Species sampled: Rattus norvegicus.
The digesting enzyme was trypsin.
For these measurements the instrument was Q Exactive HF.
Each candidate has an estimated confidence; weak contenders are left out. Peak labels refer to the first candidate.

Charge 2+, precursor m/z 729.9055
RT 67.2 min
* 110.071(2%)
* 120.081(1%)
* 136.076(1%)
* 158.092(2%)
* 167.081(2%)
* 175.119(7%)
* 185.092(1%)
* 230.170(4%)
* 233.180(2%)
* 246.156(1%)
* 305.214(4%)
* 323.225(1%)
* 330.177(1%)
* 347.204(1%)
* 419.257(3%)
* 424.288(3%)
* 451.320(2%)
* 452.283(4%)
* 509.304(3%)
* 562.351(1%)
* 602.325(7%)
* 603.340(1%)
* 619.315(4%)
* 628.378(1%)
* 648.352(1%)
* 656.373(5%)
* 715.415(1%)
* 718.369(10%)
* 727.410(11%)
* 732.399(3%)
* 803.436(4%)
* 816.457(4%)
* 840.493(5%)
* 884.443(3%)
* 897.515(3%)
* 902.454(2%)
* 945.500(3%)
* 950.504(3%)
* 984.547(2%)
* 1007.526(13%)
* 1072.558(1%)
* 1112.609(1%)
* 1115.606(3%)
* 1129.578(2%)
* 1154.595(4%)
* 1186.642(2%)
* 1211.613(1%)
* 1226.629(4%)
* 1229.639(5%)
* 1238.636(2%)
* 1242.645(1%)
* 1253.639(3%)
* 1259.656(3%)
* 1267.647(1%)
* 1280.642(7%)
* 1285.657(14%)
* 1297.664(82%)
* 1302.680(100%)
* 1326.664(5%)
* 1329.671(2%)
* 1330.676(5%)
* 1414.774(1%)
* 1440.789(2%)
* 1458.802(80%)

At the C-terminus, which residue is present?
It is arginine (R).

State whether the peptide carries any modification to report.
Yes, a TMTpro tag on the N-terminus.

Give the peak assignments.
y1 +R at 175.119, y2 +A at 246.156, y3 +T at 347.204, y6 +GSQ at 619.315, y7 +I at 732.399, y8 +A at 803.436, y9 +F at 950.504, y10 +G at 1007.526, b1 +(+304.21)-F at 452.283, b2 +G at 509.304, b3 +F at 656.373, b4 +A at 727.410, b5 +I at 840.493, b6 +G at 897.515, b7 +S at 984.547, b8 +Q at 1112.609, y1-NH3 at 158.092, y3-NH3 at 330.177, a1 at 424.288, a3 at 628.378, p at 1458.802, imm(F) at 120.081, cleaved tag at 305.214

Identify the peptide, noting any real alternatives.
(+304.21)-FGFAIGSQTAR
Conf.: high

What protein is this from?
PEST proteolytic signal-containing nuclear protein (Pcnp, Q7TP40), residues 82 to 92.